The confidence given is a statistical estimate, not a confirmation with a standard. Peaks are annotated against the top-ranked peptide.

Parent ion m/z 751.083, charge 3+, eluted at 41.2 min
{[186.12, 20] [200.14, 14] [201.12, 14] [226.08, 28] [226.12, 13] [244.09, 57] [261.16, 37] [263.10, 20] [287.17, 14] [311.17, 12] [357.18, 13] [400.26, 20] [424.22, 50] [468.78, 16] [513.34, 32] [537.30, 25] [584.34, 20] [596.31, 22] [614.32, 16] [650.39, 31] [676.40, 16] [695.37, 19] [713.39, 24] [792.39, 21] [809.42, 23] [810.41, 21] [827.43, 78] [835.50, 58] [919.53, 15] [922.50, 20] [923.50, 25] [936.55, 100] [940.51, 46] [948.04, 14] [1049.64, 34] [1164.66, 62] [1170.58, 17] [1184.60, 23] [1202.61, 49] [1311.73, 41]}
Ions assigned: {"y2 +NK": 261.16, "y3 +Y": 424.22, "y4 +I": 537.30, "y5 +L": 650.39, "y7 +GK": 835.50, "y8 +T": 936.55, "y8++": 468.78, "y9 +I": 1049.64, "y10 +D": 1164.66, "y11 +F": 1311.73, "y16++": 948.04, "b2 +EN": 244.09, "b3 +I": 357.18, "b5 +KE": 614.32, "b6 +V": 713.39, "b7 +N": 827.43, "b8 +I": 940.51, "b10 +FD": 1202.61, "y8-NH3": 919.53, "b2-H2O": 226.08, "b5-H2O": 596.31, "b6-H2O": 695.37, "b7-H2O": 809.42, "b7-NH3": 810.41, "b8-H2O": 922.50, "b10-H2O": 1184.60, "internal GK": 186.12, "internal FD": 263.10, "internal TGK": 287.17, "internal ITGK": 400.26}
Top candidate: ENIKEVNIFDITGKLIYNK
Assignment confidence: 99%
Chemical formula: C103H167N25O31 | Calculated mass: 2250.2260 Da | Explained intensity: 84% | Cleavages seen: 14 of 18

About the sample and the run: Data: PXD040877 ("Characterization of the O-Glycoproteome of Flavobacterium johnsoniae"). The material is from Flavobacterium johnsoniae UW101. Sample details: strain: UW101; extract: SDS-PAGE gel bands, trypsin digest. Protein cleavage by trypsin. Source instrument: Orbitrap Fusion Lumos.